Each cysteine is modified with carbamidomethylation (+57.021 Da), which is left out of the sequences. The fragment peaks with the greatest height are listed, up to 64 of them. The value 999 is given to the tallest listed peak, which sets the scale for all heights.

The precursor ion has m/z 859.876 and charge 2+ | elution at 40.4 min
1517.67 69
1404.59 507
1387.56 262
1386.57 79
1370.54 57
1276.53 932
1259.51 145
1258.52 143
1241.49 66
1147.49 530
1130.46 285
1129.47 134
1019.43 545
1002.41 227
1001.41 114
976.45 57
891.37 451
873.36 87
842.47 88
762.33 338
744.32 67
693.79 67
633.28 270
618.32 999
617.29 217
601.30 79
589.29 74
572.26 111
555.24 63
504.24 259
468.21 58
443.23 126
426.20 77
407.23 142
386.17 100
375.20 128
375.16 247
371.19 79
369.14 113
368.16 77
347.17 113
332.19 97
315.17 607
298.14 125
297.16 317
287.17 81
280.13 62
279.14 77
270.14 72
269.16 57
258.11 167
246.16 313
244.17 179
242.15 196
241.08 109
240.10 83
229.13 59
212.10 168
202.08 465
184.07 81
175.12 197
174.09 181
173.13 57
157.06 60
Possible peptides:
  NSLQEQQEEEEEAR, probability 99%
Formula: C67H107N21O32 | Species: Mus musculus | Order not fixed by the main ion series: N1-S2
Interpreted peaks:
174.09	a2
175.12	y1
184.07	b2-H2O
202.08	b2
229.13	y2-NH3
240.10	int(QE-H2O)
242.15	int(LQ)
246.16	y2
258.11	int(QE)
287.17	a3
297.16	b3-H2O
298.14	b3-NH3
315.17	b3
368.16	int(QEQ-H2O)
371.19	int(LQE)
375.20	y3
386.17	int(QEQ)
426.20	b4-NH3
443.23	b4
504.24	y4
555.24	b5-NH3
572.26	b5
633.28	y5
693.79	y11-H2O++
744.32	y6-H2O
762.33	y6
873.36	y7-H2O
891.37	y7
1001.41	y8-H2O
1002.41	y8-NH3
1019.43	y8
1129.47	y9-H2O
1130.46	y9-NH3
1147.49	y9
1258.52	y10-H2O
1259.51	y10-NH3
1276.53	y10
1386.57	y11-H2O
1387.56	y11-NH3
1404.59	y11
1517.67	y12

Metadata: The analysed material came from Mus musculus. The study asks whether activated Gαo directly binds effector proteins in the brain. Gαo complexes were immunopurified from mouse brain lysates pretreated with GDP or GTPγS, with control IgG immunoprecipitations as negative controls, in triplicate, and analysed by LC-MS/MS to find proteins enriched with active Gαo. Recorded for this sample: material: whole brain lysate immunoprecipitate; treatment: anti-Gαo IP, GDP; dose: 100 µM nucleotide; extract: gel plug in-gel tryptic digest. Protease for the digest: trypsin. Analysis was carried out on Q Exactive Plus.